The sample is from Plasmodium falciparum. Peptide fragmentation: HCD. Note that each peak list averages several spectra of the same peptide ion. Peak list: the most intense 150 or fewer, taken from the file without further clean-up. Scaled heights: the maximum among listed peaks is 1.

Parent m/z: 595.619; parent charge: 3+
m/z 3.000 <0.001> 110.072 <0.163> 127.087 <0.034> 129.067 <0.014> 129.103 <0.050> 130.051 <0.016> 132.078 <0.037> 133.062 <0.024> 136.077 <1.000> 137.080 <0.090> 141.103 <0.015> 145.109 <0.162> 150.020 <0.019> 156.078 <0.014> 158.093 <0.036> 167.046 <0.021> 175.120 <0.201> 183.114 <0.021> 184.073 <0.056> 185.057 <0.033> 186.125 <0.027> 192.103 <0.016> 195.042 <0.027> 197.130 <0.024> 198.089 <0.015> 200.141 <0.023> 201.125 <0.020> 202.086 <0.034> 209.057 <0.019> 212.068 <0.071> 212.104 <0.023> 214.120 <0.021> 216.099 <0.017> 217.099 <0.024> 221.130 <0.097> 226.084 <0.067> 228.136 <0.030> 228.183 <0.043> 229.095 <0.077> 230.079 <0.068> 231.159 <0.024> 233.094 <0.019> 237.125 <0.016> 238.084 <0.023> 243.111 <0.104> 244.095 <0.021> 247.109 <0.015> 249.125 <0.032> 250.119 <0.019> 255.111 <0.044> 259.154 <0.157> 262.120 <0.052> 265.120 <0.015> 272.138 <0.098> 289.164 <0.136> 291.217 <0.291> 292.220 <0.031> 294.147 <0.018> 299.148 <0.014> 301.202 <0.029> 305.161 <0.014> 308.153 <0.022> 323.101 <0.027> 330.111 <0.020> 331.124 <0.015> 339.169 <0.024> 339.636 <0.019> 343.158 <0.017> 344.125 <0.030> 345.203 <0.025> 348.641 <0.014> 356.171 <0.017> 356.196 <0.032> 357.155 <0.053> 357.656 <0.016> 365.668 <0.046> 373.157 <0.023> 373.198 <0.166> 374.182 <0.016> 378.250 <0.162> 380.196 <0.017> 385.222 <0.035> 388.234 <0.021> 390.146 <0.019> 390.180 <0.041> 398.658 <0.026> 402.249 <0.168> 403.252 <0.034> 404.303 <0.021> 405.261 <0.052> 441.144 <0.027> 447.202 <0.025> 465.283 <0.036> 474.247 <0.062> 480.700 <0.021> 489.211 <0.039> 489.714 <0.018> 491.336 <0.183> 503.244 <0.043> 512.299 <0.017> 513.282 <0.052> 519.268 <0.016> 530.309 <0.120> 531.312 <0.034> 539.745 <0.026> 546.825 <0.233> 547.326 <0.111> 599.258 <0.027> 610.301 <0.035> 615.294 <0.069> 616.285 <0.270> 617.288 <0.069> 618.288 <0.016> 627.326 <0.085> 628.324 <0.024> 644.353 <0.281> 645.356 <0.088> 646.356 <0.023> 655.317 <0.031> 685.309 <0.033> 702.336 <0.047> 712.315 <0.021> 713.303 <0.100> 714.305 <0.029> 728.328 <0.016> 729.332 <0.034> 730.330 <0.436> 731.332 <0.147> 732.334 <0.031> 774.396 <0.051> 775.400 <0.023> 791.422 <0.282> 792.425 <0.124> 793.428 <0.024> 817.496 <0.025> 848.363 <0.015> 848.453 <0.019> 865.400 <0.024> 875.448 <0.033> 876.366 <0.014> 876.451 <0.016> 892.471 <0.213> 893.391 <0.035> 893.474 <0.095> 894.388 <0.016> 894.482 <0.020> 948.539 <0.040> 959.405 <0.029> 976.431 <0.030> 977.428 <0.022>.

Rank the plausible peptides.
(+144.10)-NNENNYTFNQLNR (very high)

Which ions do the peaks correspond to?
136.08 [Y immonium]; 137.08 [Y immonium isotope]; 145.11 [intact tag]; 158.09 [y1-NH3]; 175.12 [y1]; 200.14 [internal LN-CO]; 216.10 [internal NE-CO]; 221.13 [internal TF-CO]; 226.08 [internal NE-H2O]; 228.14 [internal LN]; 229.10 [internal NN]; 231.16 [a1]; 237.13 [internal YT-CO]; 243.11 [internal NQ]; 244.10 [internal NE]; 247.11 [internal YT-H2O]; 249.13 [internal TF]; 259.15 [b1]; 262.12 [internal FN]; 265.12 [internal YT]; 272.14 [y2-NH3]; 289.16 [y2]; 345.20 [a2]; 356.17 [b2-NH3]; 356.20 [internal NQL]; 373.20 [b2]; 385.22 [y3-NH3]; 390.18 [internal FNQ]; 402.25 [y3]; 403.25 [y3 isotope]; 474.25 [a3]; 512.30 [y4-H2O]; 513.28 [y4-NH3]; 519.27 [y8-H2O++]; 530.31 [y4]; 531.31 [y4 isotope]; 599.26 [b4-NH3]; 616.29 [b4]; 617.29 [b4 isotope]; 618.29 [b4 2nd isotope]; 627.33 [y5-NH3]; 628.32 [y5-NH3 isotope]; 644.35 [y5]; 645.36 [y5 isotope]; 646.36 [y5 2nd isotope]; 702.34 [a5]; 712.32 [b5-H2O]; 713.30 [b5-NH3]; 714.31 [b5-NH3 isotope]; 730.33 [b5]; 731.33 [b5 isotope]; 732.33 [b5 2nd isotope]; 774.40 [y6-NH3]; 775.40 [y6-NH3 isotope]; 791.42 [y6]; 792.43 [y6 isotope]; 793.43 [y6 2nd isotope]; 865.40 [a6]; 875.45 [y7-NH3]; 876.37 [b6-NH3]; 876.45 [y7-NH3 isotope]; 892.47 [y7]; 893.39 [b6]; 893.47 [y7 isotope]; 894.39 [b6 isotope]; 894.48 [y7 2nd isotope]; 976.43 [b7-H2O]; 977.43 [b7-H2O isotope]

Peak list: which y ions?
y1, y2, y3, y4, y5, y6 and y7.

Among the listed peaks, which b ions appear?
b1, b2, b4, b5 and b6.